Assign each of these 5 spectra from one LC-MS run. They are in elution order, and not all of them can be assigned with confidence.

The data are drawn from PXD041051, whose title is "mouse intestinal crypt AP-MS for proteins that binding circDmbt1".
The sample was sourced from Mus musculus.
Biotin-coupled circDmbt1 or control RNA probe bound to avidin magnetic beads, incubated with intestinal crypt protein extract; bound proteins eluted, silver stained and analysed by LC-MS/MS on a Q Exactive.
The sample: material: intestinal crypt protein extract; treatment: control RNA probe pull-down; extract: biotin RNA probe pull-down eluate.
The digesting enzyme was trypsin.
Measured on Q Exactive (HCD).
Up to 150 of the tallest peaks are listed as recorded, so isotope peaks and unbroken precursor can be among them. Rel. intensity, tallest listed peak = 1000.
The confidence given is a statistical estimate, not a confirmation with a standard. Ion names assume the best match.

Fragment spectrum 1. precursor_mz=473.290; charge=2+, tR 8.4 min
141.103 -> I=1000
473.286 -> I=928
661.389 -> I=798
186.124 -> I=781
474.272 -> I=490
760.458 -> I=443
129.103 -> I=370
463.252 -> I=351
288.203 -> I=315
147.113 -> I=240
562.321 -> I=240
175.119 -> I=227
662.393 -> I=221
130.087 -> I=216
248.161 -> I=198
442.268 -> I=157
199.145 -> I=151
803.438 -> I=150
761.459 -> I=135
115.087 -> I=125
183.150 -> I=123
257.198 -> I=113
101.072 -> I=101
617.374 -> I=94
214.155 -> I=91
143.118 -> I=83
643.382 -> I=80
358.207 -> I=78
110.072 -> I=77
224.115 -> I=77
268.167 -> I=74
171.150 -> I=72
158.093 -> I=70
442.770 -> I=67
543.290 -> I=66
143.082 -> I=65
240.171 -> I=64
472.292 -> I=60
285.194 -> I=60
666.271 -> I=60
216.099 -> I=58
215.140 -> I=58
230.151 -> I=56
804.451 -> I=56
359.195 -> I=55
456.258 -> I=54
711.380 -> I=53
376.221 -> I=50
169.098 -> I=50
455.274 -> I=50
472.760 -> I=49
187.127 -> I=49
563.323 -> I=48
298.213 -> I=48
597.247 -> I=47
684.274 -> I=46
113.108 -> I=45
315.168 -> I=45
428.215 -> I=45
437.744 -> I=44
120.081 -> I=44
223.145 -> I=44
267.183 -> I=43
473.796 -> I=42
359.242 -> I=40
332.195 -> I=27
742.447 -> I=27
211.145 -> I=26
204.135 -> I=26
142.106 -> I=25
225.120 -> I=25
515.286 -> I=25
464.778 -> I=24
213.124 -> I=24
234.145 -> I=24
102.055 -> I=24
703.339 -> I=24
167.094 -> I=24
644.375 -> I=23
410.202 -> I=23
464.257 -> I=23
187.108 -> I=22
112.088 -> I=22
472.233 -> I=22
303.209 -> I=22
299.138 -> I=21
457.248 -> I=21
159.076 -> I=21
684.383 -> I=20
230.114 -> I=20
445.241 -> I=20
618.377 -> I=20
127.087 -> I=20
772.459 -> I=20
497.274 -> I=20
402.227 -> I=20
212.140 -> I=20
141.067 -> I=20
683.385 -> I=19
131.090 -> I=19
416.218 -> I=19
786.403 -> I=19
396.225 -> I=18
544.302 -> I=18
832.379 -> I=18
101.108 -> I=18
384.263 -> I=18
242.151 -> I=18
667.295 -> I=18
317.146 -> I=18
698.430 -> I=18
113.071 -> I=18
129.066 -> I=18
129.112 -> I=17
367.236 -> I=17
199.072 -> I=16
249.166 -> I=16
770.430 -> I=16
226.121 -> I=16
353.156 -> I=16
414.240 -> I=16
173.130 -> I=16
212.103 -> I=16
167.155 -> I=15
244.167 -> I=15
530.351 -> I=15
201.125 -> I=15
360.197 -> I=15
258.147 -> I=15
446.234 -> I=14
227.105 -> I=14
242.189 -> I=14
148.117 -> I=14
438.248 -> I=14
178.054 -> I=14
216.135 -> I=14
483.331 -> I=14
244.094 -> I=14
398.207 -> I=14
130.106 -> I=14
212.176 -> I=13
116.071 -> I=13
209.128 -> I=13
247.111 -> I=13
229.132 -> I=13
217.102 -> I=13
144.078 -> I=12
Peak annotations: immonium Q 101.07, immonium K 101.11, y1-H2O 129.10, y1-NH3 130.09, y1-H2O iso1 130.11, y1-NH3 iso1 131.09, y1 147.11, y1 iso1 148.12, int(VS-H2O) 169.10, int(VV-CO) 171.15, b1 186.12, int(VS) 187.11, b1 iso1 187.13, int(VV) 199.15, int(QT-H2O) 212.10, int(SQ) 216.10, int(SQ) iso1 217.10, int(QT) 230.11, y2-H2O 230.15, y2 248.16, y2 iso1 249.17, a2 257.20, b2-H2O 267.18, b2-NH3 268.17, b2 285.19, int(VVV) 298.21, int(SQT-H2O) 299.14, int(VSQ) 315.17, int(SQT) 317.15, y3-H2O 358.21, y3-NH3 359.20, y3-NH3 iso1 360.20, b3-NH3 367.24, y3 376.22, b3 384.26, int(VSQT) 416.22, y4-H2O 445.24, y4 463.25, y4 iso1 464.26, precursor-NH3^2 464.78, b4 483.33, y5 562.32, y5 iso1 563.32, y6-H2O 643.38, y6 661.39, y6 iso1 662.39, y7-H2O 742.45, y7 760.46, y7 iso1 761.46
Proposed sequence: [Carbamidomethyl]-KVVVSQTK
How sure: 90%
Alternatives: none

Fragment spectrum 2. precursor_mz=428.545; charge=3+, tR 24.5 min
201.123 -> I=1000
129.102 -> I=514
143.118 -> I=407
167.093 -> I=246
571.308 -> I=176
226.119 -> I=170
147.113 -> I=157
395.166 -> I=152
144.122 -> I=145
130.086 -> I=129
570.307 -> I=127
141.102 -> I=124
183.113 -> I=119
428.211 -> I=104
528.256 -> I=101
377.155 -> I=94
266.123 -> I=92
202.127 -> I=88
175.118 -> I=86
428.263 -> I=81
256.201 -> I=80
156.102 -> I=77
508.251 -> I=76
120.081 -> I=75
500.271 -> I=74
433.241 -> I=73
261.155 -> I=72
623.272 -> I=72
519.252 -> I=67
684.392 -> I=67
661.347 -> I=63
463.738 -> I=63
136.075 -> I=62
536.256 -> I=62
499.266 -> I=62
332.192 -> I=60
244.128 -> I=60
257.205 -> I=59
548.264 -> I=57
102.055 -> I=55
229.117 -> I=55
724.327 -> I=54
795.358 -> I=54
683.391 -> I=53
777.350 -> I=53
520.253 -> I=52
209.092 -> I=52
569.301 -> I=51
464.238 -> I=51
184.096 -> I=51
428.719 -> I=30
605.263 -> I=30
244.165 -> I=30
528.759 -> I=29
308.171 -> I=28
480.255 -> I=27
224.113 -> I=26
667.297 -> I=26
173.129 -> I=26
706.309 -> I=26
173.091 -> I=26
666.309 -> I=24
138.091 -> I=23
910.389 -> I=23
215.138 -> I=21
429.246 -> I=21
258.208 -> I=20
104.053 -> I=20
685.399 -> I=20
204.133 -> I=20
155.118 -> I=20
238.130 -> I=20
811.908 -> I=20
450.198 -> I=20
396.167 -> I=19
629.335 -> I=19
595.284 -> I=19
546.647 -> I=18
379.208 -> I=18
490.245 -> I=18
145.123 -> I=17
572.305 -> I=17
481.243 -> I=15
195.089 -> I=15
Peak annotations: immonium E 102.06, y1-H2O 129.10, y1-NH3 130.09, y1 147.11, a2 201.12, a2 iso1 202.13, b2 229.12, y2-NH3 244.13, y2 261.16, y5-NH3^2 266.12, y3 332.19, int(EAH[Carbamidomethyl]-H2O) 377.16, int(AH[Carbamidomethyl]I) 379.21, int(EAH[Carbamidomethyl]) 395.17, int(EAH[Carbamidomethyl]) iso1 396.17, y4 433.24, y8^2 463.74, y8^2 iso1 464.24, int(LEAH[Carbamidomethyl]) 508.25, y9-H2O^2 519.25, y9^2 528.26, y9^2 iso1 528.76, y5 548.26, a5 595.28, b5-H2O 605.26, b5 623.27, y6 661.35
Proposed sequence: DLEAH[Carbamidomethyl]IDTANK
How sure: 70%
Alternatives: none

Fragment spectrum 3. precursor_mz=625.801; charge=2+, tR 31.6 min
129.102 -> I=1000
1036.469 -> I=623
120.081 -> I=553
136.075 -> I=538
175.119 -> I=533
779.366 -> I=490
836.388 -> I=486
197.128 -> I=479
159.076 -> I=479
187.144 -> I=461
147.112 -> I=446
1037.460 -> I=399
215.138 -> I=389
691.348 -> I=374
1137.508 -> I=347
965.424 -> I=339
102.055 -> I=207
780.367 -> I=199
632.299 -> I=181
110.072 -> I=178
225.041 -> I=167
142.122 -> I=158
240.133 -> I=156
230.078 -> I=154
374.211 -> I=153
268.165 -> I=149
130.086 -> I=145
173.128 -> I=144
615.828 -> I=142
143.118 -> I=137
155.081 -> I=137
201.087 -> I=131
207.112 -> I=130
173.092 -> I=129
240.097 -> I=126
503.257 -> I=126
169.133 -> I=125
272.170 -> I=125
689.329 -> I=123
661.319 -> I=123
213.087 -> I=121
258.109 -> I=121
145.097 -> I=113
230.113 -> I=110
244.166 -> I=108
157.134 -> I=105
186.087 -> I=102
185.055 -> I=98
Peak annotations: immonium E 102.06, immonium F 120.08, int(TA-CO) 145.10, int(TA-H2O) 155.08, int(TA) 173.09, y1 175.12, a2 187.14, b2-H2O 197.13, int(EA) 201.09, b2 215.14, int(AE[Carbamidomethyl]-CO) 230.11, int(AE[Carbamidomethyl]-H2O) 240.10, int(AE[Carbamidomethyl]) 258.11, b3-H2O 268.17, y3 374.21, y4 503.26, y5 632.30, y6 779.37, y6 iso1 780.37, y7 965.42, y8 1036.47, y9 1137.51
Proposed sequence: LTAE[Carbamidomethyl]FEEAQR
How sure: 60%
Alternatives: LTAEFE[Carbamidomethyl]EAQR (15%)

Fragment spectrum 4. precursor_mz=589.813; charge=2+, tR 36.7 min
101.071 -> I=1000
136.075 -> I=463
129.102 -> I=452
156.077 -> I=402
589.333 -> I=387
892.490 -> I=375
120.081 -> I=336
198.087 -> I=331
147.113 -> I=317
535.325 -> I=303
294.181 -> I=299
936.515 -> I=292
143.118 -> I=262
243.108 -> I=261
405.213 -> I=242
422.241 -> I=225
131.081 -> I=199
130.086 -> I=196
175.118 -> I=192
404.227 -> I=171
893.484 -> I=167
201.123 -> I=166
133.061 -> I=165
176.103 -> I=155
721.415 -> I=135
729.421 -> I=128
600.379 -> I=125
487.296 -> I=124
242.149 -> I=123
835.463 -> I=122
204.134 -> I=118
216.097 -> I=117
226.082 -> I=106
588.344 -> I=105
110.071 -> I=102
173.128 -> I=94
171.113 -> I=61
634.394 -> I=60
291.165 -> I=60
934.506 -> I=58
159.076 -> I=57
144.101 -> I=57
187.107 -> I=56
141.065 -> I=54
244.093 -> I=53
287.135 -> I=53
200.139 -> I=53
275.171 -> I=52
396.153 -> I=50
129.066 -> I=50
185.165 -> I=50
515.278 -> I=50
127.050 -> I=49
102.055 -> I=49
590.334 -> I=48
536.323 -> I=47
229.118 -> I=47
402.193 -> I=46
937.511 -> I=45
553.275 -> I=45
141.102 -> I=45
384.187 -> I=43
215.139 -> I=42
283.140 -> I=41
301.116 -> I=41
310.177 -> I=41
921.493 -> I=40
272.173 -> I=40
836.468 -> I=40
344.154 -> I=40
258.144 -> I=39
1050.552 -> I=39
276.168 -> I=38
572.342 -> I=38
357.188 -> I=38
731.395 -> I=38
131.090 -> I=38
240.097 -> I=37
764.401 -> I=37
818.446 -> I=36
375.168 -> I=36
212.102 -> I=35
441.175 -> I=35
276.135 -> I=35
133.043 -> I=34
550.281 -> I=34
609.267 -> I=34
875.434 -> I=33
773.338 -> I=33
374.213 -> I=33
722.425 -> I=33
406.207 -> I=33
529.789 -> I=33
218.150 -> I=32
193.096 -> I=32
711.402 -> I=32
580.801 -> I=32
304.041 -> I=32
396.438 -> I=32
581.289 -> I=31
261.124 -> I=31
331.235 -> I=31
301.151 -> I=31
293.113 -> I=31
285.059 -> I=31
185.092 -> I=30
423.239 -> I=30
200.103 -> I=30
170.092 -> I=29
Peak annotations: a1 101.07, immonium F 120.08, b1 129.07, y1-H2O 129.10, y1-NH3 130.09, y1-NH3 iso1 131.09, y1 147.11, b2-NH3 226.08, b2 243.11, y2-H2O 276.17, int(NSV-H2O) 283.14, y2 294.18, int(NSV) 301.15, b3 344.15, y3-H2O 404.23, y3-NH3 405.21, y3 422.24, b4-NH3 441.18, y4 535.33, precursor-H2O^2 580.80, precursor-NH3^2 581.29, y5 634.39, y6 721.42, y6 iso1 722.43, y7-NH3 818.45, y7 835.46, y7 iso1 836.47, y8 936.52, y8 iso1 937.51, y9 1050.55
Proposed sequence: [Carbamidomethyl]-ANTNSVIQFK
How sure: 85%
Alternatives: none

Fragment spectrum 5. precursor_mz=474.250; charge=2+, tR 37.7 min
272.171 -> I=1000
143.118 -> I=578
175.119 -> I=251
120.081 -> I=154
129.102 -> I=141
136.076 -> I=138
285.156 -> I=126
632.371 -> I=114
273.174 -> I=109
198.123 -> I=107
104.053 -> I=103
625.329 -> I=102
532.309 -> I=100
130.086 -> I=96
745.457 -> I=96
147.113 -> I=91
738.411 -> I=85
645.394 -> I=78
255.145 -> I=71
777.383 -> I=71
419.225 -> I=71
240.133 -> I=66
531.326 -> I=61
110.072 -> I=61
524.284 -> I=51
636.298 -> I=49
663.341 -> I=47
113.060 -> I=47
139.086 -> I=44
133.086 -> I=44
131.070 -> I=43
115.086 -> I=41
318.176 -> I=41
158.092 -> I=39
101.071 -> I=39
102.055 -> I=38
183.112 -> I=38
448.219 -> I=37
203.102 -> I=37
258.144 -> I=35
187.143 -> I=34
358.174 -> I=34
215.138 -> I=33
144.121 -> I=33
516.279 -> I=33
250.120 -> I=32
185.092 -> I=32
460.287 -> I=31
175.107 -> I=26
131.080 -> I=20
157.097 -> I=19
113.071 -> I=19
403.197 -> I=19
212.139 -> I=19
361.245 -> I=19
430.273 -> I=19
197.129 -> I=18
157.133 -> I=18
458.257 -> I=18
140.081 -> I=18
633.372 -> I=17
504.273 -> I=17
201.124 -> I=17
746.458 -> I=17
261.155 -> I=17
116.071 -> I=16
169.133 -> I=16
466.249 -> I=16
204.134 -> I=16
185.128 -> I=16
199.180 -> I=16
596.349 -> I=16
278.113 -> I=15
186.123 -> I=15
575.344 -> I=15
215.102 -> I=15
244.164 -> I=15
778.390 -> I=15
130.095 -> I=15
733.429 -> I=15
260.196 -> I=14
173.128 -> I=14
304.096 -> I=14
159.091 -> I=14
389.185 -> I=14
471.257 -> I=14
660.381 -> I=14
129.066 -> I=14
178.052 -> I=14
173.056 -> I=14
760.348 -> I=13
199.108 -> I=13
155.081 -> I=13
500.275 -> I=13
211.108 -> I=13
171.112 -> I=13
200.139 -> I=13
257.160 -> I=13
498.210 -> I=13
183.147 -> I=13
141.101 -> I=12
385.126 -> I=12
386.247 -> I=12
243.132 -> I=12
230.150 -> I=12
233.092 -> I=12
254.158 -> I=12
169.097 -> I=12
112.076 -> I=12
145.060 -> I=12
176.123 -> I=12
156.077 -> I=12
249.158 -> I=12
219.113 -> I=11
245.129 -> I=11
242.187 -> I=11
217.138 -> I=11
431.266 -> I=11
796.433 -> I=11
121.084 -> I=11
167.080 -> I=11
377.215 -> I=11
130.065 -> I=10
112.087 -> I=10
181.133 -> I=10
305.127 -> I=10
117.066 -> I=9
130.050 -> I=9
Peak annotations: immonium R-NH3 112.09, immonium Y 136.08, a1 143.12, a1 iso1 144.12, y1-NH3 158.09, b1 171.11, y1 175.12, y1 iso1 176.12, int(NY-CO) 250.12, y2-H2O 254.16, y2-NH3 255.15, a2 257.16, y2 272.17, y2 iso1 273.17, int(NY) 278.11, b2 285.16, b3 448.22, y4 500.28, y5 663.34, y6-NH3 760.35, y6 777.38, y6 iso1 778.39
Proposed sequence: [Carbamidomethyl]-LNYLDPR
How sure: 90%
Alternatives: none